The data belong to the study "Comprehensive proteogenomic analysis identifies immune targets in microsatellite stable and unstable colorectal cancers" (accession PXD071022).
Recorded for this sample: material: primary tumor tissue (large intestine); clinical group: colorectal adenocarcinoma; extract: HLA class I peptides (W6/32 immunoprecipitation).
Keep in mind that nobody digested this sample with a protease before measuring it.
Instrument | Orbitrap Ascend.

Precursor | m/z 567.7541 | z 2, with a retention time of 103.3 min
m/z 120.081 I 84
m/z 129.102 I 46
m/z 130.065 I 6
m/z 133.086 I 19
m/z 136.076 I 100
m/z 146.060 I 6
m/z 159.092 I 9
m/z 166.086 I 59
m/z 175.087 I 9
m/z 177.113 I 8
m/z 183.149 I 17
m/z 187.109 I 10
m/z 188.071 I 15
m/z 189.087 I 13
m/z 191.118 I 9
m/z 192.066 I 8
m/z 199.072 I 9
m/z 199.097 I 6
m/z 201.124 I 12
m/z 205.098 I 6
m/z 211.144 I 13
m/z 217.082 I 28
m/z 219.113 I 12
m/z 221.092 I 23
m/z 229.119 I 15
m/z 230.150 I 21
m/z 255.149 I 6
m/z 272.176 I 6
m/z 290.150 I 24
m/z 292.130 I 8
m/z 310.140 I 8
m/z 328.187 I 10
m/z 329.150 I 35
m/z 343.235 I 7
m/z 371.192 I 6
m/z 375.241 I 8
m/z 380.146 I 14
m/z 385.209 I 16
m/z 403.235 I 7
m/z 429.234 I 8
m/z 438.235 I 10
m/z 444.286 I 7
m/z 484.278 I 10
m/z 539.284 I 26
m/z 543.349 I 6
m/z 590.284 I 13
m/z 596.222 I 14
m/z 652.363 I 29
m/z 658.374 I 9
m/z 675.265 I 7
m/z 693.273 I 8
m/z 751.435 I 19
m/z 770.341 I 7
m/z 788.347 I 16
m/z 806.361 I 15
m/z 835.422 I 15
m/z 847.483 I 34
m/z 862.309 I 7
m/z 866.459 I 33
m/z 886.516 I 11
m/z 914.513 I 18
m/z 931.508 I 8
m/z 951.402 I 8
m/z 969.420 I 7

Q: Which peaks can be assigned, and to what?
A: y1 +F at 166.086, y2 +Y at 329.150, y4 +PL at 539.284, b2 +SE at 217.082, b3 +Y at 380.146, b5 +DT at 596.222, b6 +P at 693.273, b7 +L at 806.361, b8 +Y at 969.420, b2-H2O at 199.072, b6-H2O at 675.265, b7-H2O at 788.347, b8-H2O at 951.402, a2 at 189.087, PL-CO internal at 183.149, PL internal at 211.144, immonium F at 120.081, immonium Y at 136.076

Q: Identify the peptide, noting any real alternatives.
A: SEYDTPLYF, firm, 99%

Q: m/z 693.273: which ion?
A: It is b6 at m/z 693.273: the first 6 residues (SEYDTP), charge 1+.

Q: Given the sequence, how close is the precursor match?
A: Error +1.7 ppm vs. calculated m/z 567.7531.

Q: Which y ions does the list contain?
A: y1, y2 and y4.

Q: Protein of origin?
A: Actin-histidine N-methyltransferase (SETD3, Q86TU7), residues 181 to 189.